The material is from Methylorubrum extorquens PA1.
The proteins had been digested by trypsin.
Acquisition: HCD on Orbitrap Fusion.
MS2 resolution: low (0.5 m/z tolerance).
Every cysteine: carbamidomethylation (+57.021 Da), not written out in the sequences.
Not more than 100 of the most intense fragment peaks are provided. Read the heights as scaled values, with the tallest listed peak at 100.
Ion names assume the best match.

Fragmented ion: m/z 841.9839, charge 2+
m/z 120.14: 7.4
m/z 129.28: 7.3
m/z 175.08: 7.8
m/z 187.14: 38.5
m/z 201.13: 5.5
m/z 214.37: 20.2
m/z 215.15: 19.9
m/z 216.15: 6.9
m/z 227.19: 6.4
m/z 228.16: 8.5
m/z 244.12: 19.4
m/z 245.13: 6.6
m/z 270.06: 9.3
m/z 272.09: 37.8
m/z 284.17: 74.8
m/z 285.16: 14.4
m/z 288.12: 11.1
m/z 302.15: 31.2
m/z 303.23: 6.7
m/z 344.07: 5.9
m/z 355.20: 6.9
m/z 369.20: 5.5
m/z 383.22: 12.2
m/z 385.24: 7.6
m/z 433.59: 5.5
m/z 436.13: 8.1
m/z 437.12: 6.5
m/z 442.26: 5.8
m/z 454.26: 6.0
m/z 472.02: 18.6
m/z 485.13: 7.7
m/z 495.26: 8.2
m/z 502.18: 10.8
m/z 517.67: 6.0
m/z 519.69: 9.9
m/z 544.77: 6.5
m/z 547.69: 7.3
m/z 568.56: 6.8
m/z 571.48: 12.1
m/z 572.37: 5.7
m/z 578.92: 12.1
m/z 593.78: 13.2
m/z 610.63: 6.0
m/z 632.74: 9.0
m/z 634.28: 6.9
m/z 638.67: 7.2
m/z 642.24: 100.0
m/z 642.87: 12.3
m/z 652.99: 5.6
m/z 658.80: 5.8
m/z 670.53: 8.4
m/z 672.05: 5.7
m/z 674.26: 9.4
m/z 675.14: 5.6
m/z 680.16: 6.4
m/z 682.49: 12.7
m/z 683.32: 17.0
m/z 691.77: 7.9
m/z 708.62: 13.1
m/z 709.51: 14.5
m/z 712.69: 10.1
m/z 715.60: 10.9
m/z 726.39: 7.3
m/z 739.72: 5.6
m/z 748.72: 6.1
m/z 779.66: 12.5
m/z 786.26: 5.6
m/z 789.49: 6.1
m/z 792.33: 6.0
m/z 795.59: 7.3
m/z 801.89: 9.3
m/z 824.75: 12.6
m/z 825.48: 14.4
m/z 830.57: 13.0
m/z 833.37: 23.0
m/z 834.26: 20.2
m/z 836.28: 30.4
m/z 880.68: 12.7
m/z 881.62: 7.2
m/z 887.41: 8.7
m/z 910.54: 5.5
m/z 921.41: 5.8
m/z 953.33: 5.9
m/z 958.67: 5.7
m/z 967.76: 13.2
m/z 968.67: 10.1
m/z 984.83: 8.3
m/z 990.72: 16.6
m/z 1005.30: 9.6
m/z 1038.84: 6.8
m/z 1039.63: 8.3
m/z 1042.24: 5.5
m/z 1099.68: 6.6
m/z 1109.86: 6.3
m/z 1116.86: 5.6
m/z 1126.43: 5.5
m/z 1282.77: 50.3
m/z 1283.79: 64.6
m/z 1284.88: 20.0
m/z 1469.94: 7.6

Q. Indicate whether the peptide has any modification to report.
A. No, nothing to report.

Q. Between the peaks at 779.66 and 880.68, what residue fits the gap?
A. The gap amounts to 101.02; the matching residue is threonine (T) at residue mass 101.05.

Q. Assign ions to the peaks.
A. y1 = 175.08, y2 = 288.12, y5 = 571.48, y6 = 708.62, y7 = 779.66, y8 = 880.68, y9 = 967.76, y10 = 1038.84, y11 2+ = 593.78, y12 = 1282.77, b3 = 302.15, b3-H2O = 284.17, a2 = 187.14, b4-H2O or y3-H2O = 383.22, y12 2+ or b13 2+ = 642.24, precursor-H2O 2+ = 833.37, imm. F = 120.14, y5 M+1 = 572.37, y8 M+1 = 881.62, y9 M+1 = 968.67

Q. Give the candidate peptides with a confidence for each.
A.
#1 TISVPFASTAHGLLLR (confidence 99%)